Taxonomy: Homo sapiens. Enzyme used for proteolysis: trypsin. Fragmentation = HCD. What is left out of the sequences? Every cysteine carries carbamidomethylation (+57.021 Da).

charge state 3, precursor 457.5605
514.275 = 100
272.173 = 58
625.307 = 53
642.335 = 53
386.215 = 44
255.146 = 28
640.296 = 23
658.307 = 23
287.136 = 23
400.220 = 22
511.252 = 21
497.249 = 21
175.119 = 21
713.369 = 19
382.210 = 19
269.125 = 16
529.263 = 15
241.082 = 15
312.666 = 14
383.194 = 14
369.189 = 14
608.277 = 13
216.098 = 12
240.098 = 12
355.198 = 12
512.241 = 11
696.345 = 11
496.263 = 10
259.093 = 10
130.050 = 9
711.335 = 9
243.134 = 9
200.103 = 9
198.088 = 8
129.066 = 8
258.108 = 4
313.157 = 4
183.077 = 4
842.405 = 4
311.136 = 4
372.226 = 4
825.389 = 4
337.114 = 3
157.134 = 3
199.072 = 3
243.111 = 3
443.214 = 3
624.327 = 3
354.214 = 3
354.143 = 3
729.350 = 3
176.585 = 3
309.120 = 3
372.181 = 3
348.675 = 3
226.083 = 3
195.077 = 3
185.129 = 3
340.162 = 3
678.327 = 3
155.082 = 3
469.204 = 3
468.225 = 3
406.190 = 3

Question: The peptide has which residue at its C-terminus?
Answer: Arginine [R].

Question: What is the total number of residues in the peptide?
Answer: 12 residues.

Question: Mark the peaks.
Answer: 175.119 [y1 +R]; 272.173 [y2 +P]; 386.215 [y3 +N]; 514.275 [y4 +Q]; 642.335 [y5 +Q]; 713.369 [y6 +A]; 216.098 [b2 +QS]; 287.136 [b3 +A]; 400.220 [b4 +L]; 529.263 [b5 +E]; 658.307 [b6 +E]; 729.350 [b7 +A]; 255.146 [y2-NH3]; 369.189 [y3-NH3]; 496.263 [y4-H2O]; 497.249 [y4-NH3]; 625.307 [y5-NH3]; 313.157 [y5-NH3 2+]; 696.345 [y6-NH3]; 348.675 [y6-NH3 2+]; 825.389 [y7-NH3]; 198.088 [b2-H2O]; 199.072 [b2-NH3]; 269.125 [b3-H2O]; 382.210 [b4-H2O]; 383.194 [b4-NH3]; 511.252 [b5-H2O]; 512.241 [b5-NH3]; 640.296 [b6-H2O]; 711.335 [b7-H2O]; 372.226 [a4]; 157.134 [internal AL-CO]; 185.129 [internal AL]; 200.103 [internal AQ]; 241.082 [internal EE-H2O]; 243.111 [internal QN]; 243.134 [internal LE]; 259.093 [internal EE]; 340.162 [internal QNP]; 443.214 [internal ALEE]; 468.225 [internal QQNP]

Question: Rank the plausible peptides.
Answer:
* QSALEEAQQNPR (confident)

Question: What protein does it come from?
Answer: SPARC-related modular calcium-binding protein 1 (SMOC1, Q9H4F8), residues 232 to 243.